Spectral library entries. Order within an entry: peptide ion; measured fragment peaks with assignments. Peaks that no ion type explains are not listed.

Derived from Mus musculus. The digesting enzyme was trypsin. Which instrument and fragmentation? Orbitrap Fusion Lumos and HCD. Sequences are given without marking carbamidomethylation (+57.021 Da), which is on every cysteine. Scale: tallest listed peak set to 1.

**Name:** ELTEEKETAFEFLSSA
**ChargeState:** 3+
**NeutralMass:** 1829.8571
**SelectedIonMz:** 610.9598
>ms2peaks
(147.08; 0.22) = SS-CO internal; (159.08; 0.27) = y2-H2O; (175.07; 0.39) = SS internal; (177.09; 1.00) = y2; (201.12; 0.11) = LS internal; (213.09; 0.14) = TE-H2O internal; (215.14; 0.64) = a2; (225.12; 0.12) = b2-H2O; (231.10; 0.14) = TE internal; (243.13; 0.18) = b2;
(246.11; 0.15) = y3-H2O; (249.12; 0.12) = FE-CO internal; (264.12; 0.12) = y3; (277.12; 0.53) = FE internal; (326.17; 0.20) = b3-H2O; (390.20; 0.12) = EFL internal; (424.19; 0.22) = FEF internal; (580.77; 0.13) = b10-H2O++; (584.26; 0.10) = b5-H2O; (654.30; 0.11) = b11++;
(841.39; 0.15) = b7-H2O; (859.40; 0.12) = b7; (942.44; 0.13) = b8-H2O; (1013.47; 0.27) = b9-H2O; (1031.48; 0.31) = b9; (1160.54; 0.19) = b10-H2O; (1161.53; 0.14) = b10-NH3; (1178.55; 0.20) = b10; (1289.59; 0.30) = b11-H2O; (1307.60; 0.55) = b11;
(1454.66; 0.12) = b12
END
Match confidence: confident, 99%

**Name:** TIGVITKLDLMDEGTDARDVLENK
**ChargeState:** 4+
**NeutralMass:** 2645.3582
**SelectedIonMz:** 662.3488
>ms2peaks
(157.10; 0.03) = GV internal; (187.14; 1.00) = a2; (197.13; 0.03) = b2-H2O; (215.14; 0.24) = b2; (230.15; 0.11) = TK internal; (261.16; 0.17) = y2; (270.18; 0.07) = IGV internal; (272.16; 0.10) = b3; (343.23; 0.05) = a4; (371.23; 0.11) = b4;
(372.19; 0.04) = y3-H2O; (472.76; 0.10) = y8++; (609.31; 0.06) = y11++; (673.83; 0.09) = y12++; (731.35; 0.09) = y13++; (759.37; 0.06) = y20+++; (811.41; 0.21) = y22+++; (853.41; 0.06) = y15++; (853.90; 0.08) = y15++ isotope; (910.92; 0.10) = y16++;
(911.42; 0.13) = y16++ isotope; (967.46; 0.19) = y17++; (1031.51; 0.11) = y18++; (1082.04; 0.10) = y19++; (1217.61; 0.05) = y11
END
Match confidence: confident, 99%

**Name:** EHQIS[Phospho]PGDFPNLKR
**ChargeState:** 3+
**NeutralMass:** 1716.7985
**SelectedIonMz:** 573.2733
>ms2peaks
(175.12; 0.31) = y1; (200.14; 0.15) = y3-NH3++; (249.10; 0.20) = b2-H2O; (267.11; 0.26) = b2; (303.21; 0.08) = y2; (305.69; 0.09) = y5-NH3++; (314.20; 0.50) = y5++; (377.16; 0.13) = b3-H2O; (387.74; 0.23) = y6++; (395.17; 0.17) = b3;
(416.30; 0.08) = y3; (423.69; 0.08) = b8-H3PO4++; (522.29; 0.15) = y9++; (530.34; 0.22) = y4; (556.80; 0.09) = y10-H3PO4++; (577.27; 0.14) = b5-H3PO4; (610.37; 0.07) = y5-NH3; (627.39; 1.00) = y5; (653.32; 0.08) = y11-H2O++; (774.46; 0.21) = y6;
(846.38; 0.15) = b8-H3PO4; (889.49; 0.09) = y7; (946.51; 0.09) = y8; (993.45; 0.07) = b9-H3PO4
END
Match confidence: confident, 99%